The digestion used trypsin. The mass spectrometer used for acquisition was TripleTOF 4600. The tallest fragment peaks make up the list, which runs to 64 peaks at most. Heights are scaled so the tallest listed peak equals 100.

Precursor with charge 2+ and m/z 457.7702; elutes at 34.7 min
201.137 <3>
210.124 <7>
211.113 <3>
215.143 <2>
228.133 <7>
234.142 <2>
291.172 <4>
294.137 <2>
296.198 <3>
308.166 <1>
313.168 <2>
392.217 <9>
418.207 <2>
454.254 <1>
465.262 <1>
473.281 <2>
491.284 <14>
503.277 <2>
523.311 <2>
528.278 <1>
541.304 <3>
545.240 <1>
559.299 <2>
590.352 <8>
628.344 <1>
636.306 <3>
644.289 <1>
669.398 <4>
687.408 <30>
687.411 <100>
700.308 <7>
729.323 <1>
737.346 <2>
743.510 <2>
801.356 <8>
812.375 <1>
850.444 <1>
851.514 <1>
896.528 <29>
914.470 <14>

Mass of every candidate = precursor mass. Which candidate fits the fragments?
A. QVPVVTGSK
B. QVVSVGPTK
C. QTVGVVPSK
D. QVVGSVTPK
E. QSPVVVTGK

Option A, QVPVVTGSK. For the b and y ions, the match counts are 7 for A, 2 for B, 1 for C, 2 for D and 0 for E.

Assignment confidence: almost certain, 99%
Peak assignments:
- y2, 234.142
- y3, 291.172
- y4, 392.217
- y5, 491.284
- y6, 590.352
- y7, 687.408
- b2, 228.133
- y7-H2O, 669.398
- b2-H2O, 210.124
- b3-NH3, 308.166
- VPV internal, 296.198
- PVVTGS internal, 541.304